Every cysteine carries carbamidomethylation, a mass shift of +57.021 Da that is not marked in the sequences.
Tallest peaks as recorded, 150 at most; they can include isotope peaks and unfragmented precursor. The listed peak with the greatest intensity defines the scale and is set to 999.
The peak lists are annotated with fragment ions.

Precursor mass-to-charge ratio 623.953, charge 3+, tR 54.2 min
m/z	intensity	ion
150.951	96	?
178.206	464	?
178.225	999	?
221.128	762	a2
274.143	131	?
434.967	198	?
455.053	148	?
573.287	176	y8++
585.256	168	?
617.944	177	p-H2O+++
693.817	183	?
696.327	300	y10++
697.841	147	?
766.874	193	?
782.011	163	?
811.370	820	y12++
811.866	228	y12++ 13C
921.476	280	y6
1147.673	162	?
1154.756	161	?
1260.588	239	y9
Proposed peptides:
1) TFTEMDSHEEK[GG]VFR (confidence 0.90)
Modified residues: a diglycine remnant of ubiquitin on K11 | Chemical formula: C80H120N22O28S | Backbone bonds with an ion: 5 of 13 | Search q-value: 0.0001 | Protein match: Coatomer subunit delta (ARCN1, P48444) | Organism: Homo sapiens | Neutral mass: 1868.837 Da | Order taken from the database: T1-F2, T3-E4, S7-H8, E9-R14

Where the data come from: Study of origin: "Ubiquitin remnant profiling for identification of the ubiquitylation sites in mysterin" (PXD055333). The sample comes from Homo sapiens. The study maps ubiquitylation sites in the ubiquitin ligase mysterin by ubiquitin remnant (K-ε-GG) profiling. HEK293T cells transiently expressed FLAG-tagged wild-type mysterin or its RING finger, RZ finger, ATPase, or combined mutants, or an empty mock control, each in duplicate. The sample: strain: HEK293T; material: cells; genotype: mysterin wild type overexpression; extract: K-ε-GG ubiquitin remnant peptide enrichment. Proteolytic enzyme: trypsin. For these measurements the instrument was Orbitrap Fusion Lumos and fragmentation was done by HCD.